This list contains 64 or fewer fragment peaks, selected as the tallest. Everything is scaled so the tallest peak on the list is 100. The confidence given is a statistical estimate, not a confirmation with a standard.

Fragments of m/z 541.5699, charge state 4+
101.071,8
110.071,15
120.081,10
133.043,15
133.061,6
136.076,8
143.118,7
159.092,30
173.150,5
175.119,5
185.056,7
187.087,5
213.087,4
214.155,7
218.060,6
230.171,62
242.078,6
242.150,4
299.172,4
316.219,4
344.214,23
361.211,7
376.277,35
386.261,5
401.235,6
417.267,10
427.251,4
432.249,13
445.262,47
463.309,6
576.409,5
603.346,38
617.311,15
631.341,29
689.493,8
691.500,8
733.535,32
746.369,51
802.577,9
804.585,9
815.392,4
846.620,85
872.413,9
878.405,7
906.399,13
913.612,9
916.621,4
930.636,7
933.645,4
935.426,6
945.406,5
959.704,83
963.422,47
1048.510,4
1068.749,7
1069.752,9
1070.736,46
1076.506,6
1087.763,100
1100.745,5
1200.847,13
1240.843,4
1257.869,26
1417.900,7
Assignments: 376.277 -> y1 +K(tmt), 733.535 -> y2 +K(tmt), 846.620 -> y3 +L, 959.704 -> y4 +I, 1087.763 -> y5 +Q, 1200.847 -> y6 +L, 1257.869 -> y7 +G, 1417.900 -> y8 +C(cam), 344.214 -> b1 +(tmt)-N, 445.262 -> b2 +T, 631.341 -> b3 +W, 746.369 -> b4 +D, 906.399 -> b5 +C(cam), 963.422 -> b6 +G, 1076.506 -> b7 +L, 1070.736 -> y5-NH3, 1240.843 -> y7-NH3, 427.251 -> b2-H2O, 945.406 -> b6-H2O, 316.219 -> a1, 417.267 -> a2, 603.346 -> a3, 878.405 -> a5, 935.426 -> a6, 1048.510 -> a7, 214.155 -> int. LQ-CO, 218.060 -> int. C(cam)G, 242.150 -> int. LQ, 299.172 -> int. GLQ, 101.071 -> Q immonium, 133.043 -> C(cam) immonium, 159.092 -> W immonium, 230.171 -> tag ion
Putative peptide: (tmt)-NTWDC(cam)GLQILK(tmt)K(tmt) - very high, 99%
Precursor mass error: +0.7 ppm
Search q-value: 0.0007
Protein match: Tricarboxylate transport protein, mitochondrial (SLC25A1, P53007)
Species: Homo sapiens
Measured neutral mass: 2162.250 Da
Residues the ladder does not order: none

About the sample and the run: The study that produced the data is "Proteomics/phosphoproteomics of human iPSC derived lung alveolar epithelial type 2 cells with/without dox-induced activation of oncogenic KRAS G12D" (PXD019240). Organism of origin: Homo sapiens. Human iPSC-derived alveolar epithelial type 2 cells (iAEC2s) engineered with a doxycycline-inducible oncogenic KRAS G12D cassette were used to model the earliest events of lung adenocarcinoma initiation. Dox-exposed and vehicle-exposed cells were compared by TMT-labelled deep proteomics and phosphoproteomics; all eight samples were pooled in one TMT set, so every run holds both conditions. Conditions of this sample: strain: iPSC line with NKX2-1 GFP and SFTPC tdTomato reporters; material: iPSC-derived alveolar epithelial type 2 cells; genotype: doxycycline-inducible KRAS G12D in AAVS1; extract: whole proteome; tmt mix: doxycycline vs vehicle. The protein sample was treated with trypsin for digestion. For these measurements the instrument was Q Exactive HF-X. Where isotope peaks gave a fragment's charge, it was converted to its singly charged m/z.